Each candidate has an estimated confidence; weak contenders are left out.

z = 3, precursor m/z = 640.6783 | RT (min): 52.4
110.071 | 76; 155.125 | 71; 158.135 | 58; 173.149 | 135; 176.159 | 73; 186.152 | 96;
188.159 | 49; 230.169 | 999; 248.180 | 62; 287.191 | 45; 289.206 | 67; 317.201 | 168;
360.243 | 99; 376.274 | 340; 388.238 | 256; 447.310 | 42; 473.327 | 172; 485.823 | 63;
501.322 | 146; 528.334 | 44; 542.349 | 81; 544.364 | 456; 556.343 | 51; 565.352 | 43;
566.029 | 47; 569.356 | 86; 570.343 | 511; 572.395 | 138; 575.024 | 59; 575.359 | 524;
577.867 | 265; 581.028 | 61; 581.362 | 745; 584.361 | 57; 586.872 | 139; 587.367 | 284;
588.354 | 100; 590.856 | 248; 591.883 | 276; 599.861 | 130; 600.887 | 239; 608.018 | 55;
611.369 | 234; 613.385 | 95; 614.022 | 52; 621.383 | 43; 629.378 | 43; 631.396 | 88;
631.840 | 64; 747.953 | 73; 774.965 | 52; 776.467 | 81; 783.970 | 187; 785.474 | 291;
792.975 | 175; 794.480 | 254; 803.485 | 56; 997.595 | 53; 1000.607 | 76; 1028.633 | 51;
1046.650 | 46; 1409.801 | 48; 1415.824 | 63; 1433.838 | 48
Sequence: (tmt)-SALS(ph)PSK(tmt)S(ph)PAK(tmt), 0.85; alternatively (tmt)-SALSPS(ph)K(tmt)S(ph)PAK(tmt), 0.10; alternatively (tmt)-SALS(ph)PS(ph)K(tmt)SPAK(tmt), 0.05
Same sequence; the site is what is uncertain.
PTMs: a TMT 6/10/11-plex tag on the N-terminus, phosphorylation on S4, a TMT 6/10/11-plex tag on K7, phosphorylation on S8 and a TMT 6/10/11-plex tag on K11
Monoisotopic mass: 1919.0139 Da
Precursor error: -0.4 ppm
Explained intensity: 39%
Cleavages seen: 6 of 10
Observed mass: 1919.013 Da
Annotation (best match):
230.169,intact tag
289.206,a1
317.201,b1
360.243,a2
376.274,y1
388.238,b2
447.310,y2
473.327,a3
485.823,y5-H3PO4++
501.322,b3
542.349,int PSK(tmt)
544.364,y3
556.343,b7-H3PO4++
570.343,b4-H3PO4
577.867,y7-H3PO4++
608.018,prec-H3PO4+++
613.385,y4-H3PO4

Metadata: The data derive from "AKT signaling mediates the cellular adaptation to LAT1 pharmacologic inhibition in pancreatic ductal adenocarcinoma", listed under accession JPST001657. Organism: Homo sapiens. Proteins were cut into peptides with trypsin. The peptides were measured on Q Exactive.